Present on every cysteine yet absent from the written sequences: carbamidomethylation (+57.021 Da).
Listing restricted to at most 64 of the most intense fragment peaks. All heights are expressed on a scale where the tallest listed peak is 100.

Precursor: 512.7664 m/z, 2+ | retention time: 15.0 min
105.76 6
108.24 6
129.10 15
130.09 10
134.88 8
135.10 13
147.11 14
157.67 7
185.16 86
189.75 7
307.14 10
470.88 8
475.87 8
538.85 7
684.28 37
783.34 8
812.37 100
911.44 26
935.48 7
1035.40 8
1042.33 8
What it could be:
* LVGERYCK [98%]
Elemental formula: C44H73N13O13S
Calculated mass: 1023.5172 Da
Matched intensity: 65%
Bond coverage: 4 of 7
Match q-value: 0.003
Residues the ladder does not order: G3-Y6
Assigned peaks:
  147.11 y1
  307.14 y2
  812.37 y6
  911.44 y7
  129.10 y1-18
  130.09 y1-17
  185.16 a2

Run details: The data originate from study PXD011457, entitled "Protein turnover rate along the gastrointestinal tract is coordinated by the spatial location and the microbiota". The sample was obtained from Mus musculus. Proteins were proteolysed with trypsin. Ion dissociation was performed by HCD.